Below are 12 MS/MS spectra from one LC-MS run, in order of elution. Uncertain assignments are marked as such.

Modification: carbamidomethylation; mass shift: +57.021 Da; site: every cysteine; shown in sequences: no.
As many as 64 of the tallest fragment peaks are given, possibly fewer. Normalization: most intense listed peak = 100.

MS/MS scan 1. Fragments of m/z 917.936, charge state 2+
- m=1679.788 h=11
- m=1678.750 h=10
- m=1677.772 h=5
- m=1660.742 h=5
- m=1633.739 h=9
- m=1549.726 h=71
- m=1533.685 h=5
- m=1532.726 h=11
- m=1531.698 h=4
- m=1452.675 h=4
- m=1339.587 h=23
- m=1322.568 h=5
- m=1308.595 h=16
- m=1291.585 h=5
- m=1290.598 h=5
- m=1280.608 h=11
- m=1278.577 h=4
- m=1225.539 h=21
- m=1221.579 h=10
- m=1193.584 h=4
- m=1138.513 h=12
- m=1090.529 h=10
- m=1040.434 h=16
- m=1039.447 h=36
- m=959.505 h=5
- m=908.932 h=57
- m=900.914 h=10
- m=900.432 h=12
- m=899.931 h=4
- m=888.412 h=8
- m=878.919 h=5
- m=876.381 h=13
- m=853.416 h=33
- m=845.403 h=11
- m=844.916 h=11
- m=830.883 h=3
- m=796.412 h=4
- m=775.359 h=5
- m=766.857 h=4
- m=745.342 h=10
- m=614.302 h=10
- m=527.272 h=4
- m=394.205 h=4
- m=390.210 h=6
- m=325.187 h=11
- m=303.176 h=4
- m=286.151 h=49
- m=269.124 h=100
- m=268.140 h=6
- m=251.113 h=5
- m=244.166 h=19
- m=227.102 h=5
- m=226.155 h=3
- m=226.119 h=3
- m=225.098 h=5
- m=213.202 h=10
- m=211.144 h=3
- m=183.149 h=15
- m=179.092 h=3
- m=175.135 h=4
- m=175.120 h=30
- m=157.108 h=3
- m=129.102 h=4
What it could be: none found

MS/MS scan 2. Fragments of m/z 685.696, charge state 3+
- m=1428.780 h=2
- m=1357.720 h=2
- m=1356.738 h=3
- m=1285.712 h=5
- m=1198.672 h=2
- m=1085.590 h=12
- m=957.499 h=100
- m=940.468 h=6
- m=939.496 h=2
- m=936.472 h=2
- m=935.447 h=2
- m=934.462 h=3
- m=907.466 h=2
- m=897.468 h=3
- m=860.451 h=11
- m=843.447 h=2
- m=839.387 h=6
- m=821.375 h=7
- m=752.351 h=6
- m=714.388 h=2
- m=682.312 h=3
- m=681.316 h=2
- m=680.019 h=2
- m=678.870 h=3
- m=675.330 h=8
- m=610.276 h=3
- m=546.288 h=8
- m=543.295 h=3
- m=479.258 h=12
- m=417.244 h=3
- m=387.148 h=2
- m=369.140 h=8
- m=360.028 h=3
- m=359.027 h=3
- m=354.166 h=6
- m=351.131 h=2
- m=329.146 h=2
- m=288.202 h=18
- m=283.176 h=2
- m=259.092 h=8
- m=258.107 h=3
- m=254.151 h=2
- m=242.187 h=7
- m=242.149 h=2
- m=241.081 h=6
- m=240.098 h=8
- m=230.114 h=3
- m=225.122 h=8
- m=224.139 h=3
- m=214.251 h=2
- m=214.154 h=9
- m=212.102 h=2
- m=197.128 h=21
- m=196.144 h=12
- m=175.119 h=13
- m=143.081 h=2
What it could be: unidentified

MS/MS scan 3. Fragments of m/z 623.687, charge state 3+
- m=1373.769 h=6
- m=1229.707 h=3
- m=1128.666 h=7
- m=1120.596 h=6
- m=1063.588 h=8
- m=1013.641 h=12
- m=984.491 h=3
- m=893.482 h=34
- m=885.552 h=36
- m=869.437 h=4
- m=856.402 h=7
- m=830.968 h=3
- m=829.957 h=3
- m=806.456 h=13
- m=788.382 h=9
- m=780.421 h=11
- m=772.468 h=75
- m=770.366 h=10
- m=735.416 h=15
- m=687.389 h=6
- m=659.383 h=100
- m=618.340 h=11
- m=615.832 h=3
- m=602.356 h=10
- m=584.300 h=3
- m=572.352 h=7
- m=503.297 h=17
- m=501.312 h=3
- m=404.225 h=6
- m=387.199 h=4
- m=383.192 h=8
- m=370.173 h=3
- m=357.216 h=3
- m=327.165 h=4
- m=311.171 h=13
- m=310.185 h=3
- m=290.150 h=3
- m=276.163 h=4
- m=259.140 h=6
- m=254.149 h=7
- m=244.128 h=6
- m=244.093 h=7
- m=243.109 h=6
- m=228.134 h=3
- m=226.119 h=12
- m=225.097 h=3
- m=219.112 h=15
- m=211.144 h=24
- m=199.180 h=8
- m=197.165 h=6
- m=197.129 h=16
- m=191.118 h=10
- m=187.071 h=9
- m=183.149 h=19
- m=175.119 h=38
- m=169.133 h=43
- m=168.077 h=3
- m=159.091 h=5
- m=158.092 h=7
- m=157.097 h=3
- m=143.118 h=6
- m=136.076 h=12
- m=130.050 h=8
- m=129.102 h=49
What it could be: no peptide assigned

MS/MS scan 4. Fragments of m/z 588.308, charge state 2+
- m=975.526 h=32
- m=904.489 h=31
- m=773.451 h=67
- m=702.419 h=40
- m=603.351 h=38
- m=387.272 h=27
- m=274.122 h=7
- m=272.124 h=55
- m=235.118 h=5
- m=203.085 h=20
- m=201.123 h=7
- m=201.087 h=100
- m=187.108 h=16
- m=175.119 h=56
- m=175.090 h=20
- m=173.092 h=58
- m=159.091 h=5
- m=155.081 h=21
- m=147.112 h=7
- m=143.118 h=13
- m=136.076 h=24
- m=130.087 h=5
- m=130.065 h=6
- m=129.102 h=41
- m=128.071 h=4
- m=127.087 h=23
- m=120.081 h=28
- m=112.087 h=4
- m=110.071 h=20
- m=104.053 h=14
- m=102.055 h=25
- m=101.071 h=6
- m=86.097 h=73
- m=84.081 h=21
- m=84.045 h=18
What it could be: unidentified

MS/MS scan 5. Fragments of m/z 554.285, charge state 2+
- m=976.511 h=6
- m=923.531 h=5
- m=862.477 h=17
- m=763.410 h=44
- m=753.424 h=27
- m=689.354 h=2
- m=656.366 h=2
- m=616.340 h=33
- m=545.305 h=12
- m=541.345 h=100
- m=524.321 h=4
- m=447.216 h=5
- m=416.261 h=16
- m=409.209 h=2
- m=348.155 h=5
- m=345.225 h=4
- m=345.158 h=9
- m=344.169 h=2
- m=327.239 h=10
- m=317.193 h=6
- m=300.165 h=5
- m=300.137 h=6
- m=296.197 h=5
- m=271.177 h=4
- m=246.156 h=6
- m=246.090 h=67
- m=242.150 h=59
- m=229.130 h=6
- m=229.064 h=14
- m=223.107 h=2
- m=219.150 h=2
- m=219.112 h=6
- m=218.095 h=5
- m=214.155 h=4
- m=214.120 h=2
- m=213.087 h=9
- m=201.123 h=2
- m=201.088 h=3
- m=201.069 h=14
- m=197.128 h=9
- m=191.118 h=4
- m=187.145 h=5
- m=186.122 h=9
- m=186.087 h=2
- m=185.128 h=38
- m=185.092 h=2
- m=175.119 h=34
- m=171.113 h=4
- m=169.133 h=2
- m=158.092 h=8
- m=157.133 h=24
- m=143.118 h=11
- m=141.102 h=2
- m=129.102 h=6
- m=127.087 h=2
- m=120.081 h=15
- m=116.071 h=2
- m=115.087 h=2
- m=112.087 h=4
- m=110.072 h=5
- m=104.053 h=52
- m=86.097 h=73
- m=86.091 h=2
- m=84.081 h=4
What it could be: not identified

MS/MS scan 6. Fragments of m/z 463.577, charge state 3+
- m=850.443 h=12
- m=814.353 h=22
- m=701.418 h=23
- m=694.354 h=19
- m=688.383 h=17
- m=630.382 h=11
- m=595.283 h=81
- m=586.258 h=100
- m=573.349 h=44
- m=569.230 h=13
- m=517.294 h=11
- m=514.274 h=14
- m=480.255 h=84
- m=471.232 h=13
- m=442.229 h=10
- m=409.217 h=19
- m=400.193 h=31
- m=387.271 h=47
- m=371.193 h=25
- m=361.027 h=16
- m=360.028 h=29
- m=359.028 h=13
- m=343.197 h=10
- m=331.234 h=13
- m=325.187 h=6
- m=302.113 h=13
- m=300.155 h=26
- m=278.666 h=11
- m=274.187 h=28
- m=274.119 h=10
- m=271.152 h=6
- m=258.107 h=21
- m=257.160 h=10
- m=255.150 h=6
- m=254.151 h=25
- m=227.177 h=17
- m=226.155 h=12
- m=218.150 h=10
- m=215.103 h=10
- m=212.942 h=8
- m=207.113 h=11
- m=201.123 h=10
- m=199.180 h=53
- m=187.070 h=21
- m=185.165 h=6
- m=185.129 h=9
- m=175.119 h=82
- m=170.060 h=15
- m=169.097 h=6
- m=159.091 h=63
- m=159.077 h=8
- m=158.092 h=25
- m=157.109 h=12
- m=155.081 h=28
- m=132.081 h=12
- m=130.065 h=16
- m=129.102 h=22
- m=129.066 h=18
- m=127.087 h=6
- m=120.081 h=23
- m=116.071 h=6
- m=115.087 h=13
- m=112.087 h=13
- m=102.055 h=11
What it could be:
* RNEADLDWLVR isolated at M+2, probability 99%
PTMs: none
Peak annotations: y1 = 175.119; y2 = 274.187; y3 = 387.271; y4 = 573.349; y5 = 688.383; b2 = 271.152; b3 = 400.193; b4 = 471.232; b5 = 586.258; y1-18 = 157.109; y1-17 = 158.092; y2-17 = 257.160; y4-17(2+) = 278.666; b5-17 = 569.230; internal-ADL = 300.155; immonium E = 102.055; immonium R-17 = 112.087; immonium W = 159.091

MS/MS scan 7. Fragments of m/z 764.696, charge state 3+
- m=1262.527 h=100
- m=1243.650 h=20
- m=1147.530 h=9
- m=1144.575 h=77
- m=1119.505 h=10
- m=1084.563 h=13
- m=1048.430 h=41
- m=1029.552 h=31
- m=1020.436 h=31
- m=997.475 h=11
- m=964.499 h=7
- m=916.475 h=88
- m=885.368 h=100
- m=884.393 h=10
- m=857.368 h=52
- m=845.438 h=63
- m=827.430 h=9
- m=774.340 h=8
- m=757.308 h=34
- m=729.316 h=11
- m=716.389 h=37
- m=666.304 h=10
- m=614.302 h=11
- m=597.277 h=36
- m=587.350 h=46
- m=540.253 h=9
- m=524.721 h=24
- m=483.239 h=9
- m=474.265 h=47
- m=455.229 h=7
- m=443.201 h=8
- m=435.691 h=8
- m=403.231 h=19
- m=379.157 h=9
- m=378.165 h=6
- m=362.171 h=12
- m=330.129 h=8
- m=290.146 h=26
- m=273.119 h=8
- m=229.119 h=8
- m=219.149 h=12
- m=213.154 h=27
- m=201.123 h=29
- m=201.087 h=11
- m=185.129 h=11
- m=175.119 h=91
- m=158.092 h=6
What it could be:
* RYYGGCQYVDIAEQ[+0.9840]LAIDR isolated at M+1, probability 90%
PTMs: deamidation on Q14
Peak annotations: y1 = 175.119; y2 = 290.146; y3 = 403.231; y4 = 474.265; y5 = 587.350; y6 = 716.389; y7 = 845.438; y8 = 916.475; y9 = 1029.552; y10 = 1144.575; y11 = 1243.650; b3 = 483.239; b4 = 540.253; b5 = 597.277; b6 = 757.308; b6(2+) = 379.157; b7 = 885.368; b8 = 1048.430; b8(2+) = 524.721; b10 = 1262.527; y1-17 = 158.092; y2-17 = 273.119; y7-18 = 827.430; a6 = 729.316; a7 = 857.368; a8 = 1020.436; internal-IA = 185.129; internal-AE = 201.087; internal-DI-28 = 201.123; internal-DI = 229.119; internal-AEQ[+0.9840] = 330.129; internal-YVD = 378.165

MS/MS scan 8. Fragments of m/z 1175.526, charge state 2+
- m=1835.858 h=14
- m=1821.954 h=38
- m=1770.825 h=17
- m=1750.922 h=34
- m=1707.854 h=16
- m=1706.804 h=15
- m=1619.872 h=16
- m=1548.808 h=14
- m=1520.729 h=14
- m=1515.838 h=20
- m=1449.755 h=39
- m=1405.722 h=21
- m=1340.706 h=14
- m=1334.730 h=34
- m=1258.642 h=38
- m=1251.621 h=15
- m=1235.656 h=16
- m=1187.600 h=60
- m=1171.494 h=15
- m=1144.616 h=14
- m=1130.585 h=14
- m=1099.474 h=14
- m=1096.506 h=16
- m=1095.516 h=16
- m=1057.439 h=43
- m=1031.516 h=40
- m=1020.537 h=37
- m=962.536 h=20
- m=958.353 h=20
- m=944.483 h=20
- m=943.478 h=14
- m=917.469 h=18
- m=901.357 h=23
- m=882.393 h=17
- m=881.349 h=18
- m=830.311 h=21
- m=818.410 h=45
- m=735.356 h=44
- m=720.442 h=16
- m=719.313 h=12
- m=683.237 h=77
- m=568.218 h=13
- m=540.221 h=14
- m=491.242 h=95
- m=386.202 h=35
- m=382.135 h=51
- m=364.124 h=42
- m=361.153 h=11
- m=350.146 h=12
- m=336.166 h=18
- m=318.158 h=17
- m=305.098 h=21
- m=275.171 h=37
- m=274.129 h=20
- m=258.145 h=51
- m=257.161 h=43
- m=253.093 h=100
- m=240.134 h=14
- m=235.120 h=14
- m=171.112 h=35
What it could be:
* HDEWDFAGVNVIM[+15.9949]LSEQTDK, probability 90%
PTMs: oxidation on M13
Peak annotations: y4 = 491.242; b2 = 253.093; b3 = 382.135; b4 = 568.218; b5 = 683.237; b6 = 830.311; b7 = 901.357; b8 = 958.353; b9 = 1057.439; b10 = 1171.494; b3-18 = 364.124; a4 = 540.221

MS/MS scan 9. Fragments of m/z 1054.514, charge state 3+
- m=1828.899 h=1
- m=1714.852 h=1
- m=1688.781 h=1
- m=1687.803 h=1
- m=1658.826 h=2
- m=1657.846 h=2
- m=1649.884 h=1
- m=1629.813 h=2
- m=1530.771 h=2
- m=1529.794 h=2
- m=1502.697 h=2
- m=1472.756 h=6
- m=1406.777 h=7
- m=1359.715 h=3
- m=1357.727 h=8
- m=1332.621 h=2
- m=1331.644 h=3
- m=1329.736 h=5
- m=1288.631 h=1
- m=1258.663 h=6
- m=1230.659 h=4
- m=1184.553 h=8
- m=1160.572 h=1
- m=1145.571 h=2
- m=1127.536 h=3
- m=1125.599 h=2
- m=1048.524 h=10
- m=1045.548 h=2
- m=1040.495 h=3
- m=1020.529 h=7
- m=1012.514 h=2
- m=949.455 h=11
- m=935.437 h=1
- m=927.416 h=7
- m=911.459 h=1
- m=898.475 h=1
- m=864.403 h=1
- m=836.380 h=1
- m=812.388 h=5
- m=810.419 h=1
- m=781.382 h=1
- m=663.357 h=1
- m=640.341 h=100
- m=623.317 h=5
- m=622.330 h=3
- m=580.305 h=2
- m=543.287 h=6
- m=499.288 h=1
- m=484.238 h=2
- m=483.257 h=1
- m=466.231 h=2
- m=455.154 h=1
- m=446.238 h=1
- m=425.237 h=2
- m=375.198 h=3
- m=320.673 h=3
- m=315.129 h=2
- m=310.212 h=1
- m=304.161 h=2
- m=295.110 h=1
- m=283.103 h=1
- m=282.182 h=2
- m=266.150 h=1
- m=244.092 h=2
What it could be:
* LAQDFSMRVPLVDGQGNFGSIDGDPPAAER isolated at M+2, probability 99%
PTMs: none
Peak annotations: y2 = 304.161; y3 = 375.198; y4 = 446.238; y5 = 543.287; y6 = 640.341; y6(2+) = 320.673; y8 = 812.388; y9 = 927.416; y10 = 1040.495; y11 = 1127.536; y12 = 1184.553; y15 = 1502.697; b8 = 949.455; b9 = 1048.524; b10 = 1145.571; b11 = 1258.663; b12 = 1357.727; b13 = 1472.756; b14 = 1529.794; b15 = 1657.846; b16 = 1714.852; b17 = 1828.899; y6-18 = 622.330; y6-17 = 623.317; b8-18(2+) = 466.231; a9 = 1020.529; a11 = 1230.659; a12 = 1329.736; internal-QD = 244.092; internal-PPA = 266.150; internal-VPL = 310.212; internal-AQD = 315.129; internal-PLVD = 425.237

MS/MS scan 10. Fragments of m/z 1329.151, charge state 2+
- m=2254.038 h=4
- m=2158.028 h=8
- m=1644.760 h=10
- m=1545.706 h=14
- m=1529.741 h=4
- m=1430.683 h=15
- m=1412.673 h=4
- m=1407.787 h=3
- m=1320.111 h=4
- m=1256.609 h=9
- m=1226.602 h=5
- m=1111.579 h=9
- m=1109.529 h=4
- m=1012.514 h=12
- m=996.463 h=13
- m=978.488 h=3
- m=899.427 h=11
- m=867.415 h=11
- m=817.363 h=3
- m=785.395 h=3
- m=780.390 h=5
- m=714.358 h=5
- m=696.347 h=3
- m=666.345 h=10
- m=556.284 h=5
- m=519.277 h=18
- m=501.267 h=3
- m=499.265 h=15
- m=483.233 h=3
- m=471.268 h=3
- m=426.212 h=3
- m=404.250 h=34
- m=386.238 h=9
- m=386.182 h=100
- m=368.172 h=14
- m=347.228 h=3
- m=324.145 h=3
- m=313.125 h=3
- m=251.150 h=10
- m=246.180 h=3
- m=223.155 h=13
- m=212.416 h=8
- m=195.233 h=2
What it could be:
* TFHIGGTANLVDSSFIESNFN[+0.9840]GTVK isolated at M+1, probability 90%
PTMs: deamidation on N21
Peak annotations: y2 = 246.180; y3 = 347.228; y4 = 404.250; y5 = 519.277; y6 = 666.345; y7 = 780.390; y8 = 867.415; y9 = 996.463; y10 = 1109.529; y11 = 1256.609; y13 = 1430.683; y14 = 1545.706; y15 = 1644.760; y21 = 2158.028; b3 = 386.182; b4 = 499.265; b5 = 556.284; b7 = 714.358; b8 = 785.395; b9 = 899.427; b10 = 1012.514; b11 = 1111.579; b12 = 1226.602; y4-18 = 386.238; y5-18 = 501.267; y13-18 = 1412.673; b3-18 = 368.172; b7-18 = 696.347; b15-18 = 1529.741; a4 = 471.268; parent-17(2+) = 1320.111; internal-HI-28 = 223.155; internal-HI = 251.150

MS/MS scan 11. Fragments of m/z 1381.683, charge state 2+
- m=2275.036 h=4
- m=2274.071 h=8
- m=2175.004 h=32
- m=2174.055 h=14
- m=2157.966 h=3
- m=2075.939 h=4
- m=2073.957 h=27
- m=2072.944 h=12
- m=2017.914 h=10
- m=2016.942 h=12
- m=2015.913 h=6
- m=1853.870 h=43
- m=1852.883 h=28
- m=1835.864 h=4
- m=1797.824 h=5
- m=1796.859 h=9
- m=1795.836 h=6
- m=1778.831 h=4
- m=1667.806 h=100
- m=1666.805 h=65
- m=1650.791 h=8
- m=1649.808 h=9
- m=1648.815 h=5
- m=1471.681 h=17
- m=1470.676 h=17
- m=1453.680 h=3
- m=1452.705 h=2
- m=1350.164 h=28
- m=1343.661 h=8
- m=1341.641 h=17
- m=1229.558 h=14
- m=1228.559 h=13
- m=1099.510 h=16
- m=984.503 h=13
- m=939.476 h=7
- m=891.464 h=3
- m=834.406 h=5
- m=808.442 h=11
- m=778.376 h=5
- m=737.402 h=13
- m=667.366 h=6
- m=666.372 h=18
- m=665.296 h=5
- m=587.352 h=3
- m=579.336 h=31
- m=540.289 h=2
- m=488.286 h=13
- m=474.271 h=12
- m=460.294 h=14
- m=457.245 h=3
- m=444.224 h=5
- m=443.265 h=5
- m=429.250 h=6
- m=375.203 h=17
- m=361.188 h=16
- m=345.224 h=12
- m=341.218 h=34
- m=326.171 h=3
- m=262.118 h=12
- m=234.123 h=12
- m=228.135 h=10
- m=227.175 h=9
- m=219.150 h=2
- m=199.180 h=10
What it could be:
* ILNFVTGYGEPVELECMAASPHGIR isolated at M+2, probability 99%
PTMs: only the fixed ones
Peak annotations: y3 = 345.224; y5 = 579.336; y6 = 666.372; y7 = 737.402; y8 = 808.442; y9 = 939.476; y10 = 1099.510; y11 = 1228.559; y12 = 1341.641; y13 = 1470.676; y15 = 1666.805; y16 = 1795.836; y17 = 1852.883; y18 = 2015.913; y19 = 2072.944; b2 = 227.175; b3 = 341.218; b4 = 488.286; b5 = 587.352; y15-18 = 1648.815; y16-17 = 1778.831; y17-17 = 1835.864; b8-17 = 891.464; a2 = 199.180; a4 = 460.294; internal-LN = 228.135; internal-NF-28 = 234.123; internal-NF = 262.118; internal-EPV = 326.171; internal-NFV = 361.188; internal-LNF = 375.203; internal-LNFV = 474.271; y11 M+1 = 1229.558; y13 M+1 = 1471.681; y15-18 M+1 = 1649.808; y15 M+1 = 1667.806; y19 M+1 = 2073.957

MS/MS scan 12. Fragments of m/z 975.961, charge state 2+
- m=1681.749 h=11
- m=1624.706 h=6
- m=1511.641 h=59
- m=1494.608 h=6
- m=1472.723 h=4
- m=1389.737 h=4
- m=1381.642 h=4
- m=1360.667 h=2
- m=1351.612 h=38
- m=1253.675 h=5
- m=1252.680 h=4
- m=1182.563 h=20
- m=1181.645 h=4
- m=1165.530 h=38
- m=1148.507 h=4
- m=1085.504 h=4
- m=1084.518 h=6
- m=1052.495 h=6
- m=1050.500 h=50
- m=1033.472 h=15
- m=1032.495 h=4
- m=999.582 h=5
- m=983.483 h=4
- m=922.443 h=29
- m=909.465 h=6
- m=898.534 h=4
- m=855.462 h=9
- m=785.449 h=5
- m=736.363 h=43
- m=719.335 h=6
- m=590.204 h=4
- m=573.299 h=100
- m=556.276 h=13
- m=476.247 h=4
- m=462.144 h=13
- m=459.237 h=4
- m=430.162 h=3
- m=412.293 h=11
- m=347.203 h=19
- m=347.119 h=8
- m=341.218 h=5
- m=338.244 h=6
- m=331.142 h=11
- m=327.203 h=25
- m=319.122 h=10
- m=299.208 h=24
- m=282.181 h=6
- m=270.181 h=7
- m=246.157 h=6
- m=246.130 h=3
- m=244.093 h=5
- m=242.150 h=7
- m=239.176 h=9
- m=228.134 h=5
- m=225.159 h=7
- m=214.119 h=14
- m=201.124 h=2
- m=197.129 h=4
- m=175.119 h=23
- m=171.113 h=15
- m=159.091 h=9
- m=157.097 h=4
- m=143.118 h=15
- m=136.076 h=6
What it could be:
* IGVGICWDQWYPE[+14.0157]SAR, probability 50%
Peak annotations: y1 = 175.119; y2 = 246.157; y4 = 476.247; y5 = 573.299; y6 = 736.363; y7 = 922.443; y8 = 1050.500; y9 = 1165.530; y10 = 1351.612; y11 = 1511.641; y13 = 1681.749; b2 = 171.113; b3 = 270.181; b4 = 327.203; y5-17 = 556.276; y6-17 = 719.335; y8-18 = 1032.495; y8-17 = 1033.472; y9-17 = 1148.507; y11-17 = 1494.608; a2 = 143.118; a4 = 299.208; internal-GV = 157.097; internal-GVG = 214.119; internal-DQ = 244.093; internal-CW-28 = 319.122; internal-GIC = 331.142; internal-CW = 347.119; internal-CWD = 462.144; internal-CWDQ = 590.204; immonium Y = 136.076; immonium W = 159.091

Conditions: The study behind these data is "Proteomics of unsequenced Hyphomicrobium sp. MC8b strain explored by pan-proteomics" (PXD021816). The sample was obtained from Hyphomicrobium sp. MC8b. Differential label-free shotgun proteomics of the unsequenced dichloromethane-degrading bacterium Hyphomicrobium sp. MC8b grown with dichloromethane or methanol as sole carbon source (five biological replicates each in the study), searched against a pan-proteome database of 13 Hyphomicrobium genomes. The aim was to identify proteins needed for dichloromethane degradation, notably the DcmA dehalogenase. The sample: strain: MC8b; material: cells; medium: mineral minimal medium; time: exponential phase; genome: PRJEB40967. Proteolytic enzyme: trypsin. The instrument in this experiment was Q Exactive HF.